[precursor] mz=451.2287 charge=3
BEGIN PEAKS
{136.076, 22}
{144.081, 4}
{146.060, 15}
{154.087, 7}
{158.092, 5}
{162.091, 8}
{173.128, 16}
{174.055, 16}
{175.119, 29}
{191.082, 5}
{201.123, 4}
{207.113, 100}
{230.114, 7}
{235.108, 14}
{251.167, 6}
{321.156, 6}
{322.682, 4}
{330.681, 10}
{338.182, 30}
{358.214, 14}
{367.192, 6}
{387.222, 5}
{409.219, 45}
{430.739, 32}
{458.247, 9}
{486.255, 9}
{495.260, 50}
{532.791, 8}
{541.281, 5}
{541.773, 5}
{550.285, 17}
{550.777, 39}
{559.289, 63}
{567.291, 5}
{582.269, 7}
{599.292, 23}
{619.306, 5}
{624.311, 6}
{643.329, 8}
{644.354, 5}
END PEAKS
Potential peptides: {"SFQESLGQGSRR": 0.99}
Elemental formula: C55H90N20O20 | Calculated mass: 1350.6640 Da | Explained intensity: 62% | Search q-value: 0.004 | Source protein: Prickle-like protein 2 (Prickle2, Q80Y24) | Location: 732-743 | Measured neutral mass: 1350.664 Da
Peaks accounted for:
158.092	y1-NH3
173.128	internal SL-CO
175.119	y1
201.123	internal SL
207.113	a2
235.108	b2
330.681	y6(2+)
387.222	y7(2+)
430.739	y8(2+)
458.247	y4-NH3
486.255	y9-H2O(2+)
495.260	y9(2+)
550.285	y10-H2O(2+)
550.777	y10-NH3(2+)
559.289	y10(2+)
624.311	y11-NH3(2+)
643.329	y6-NH3

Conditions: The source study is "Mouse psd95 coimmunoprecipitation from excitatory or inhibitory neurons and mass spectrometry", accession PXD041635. Sample source (organism): Mus musculus. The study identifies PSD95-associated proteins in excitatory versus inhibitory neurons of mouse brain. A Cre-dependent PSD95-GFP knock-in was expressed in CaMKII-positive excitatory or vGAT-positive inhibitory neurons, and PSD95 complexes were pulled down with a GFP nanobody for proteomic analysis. GFP nanobody immunoisolation; DTT reduction, IAA alkylation, TCA/acetone precipitation, trypsin/LysC digestion, HLB desalting; 20% of peptides analysed by nano-LC-MS/MS on a Q Exactive Plus with an 85 min gradient. Proteins were subjected to digestion with trypsin. Fragmentation method: HCD.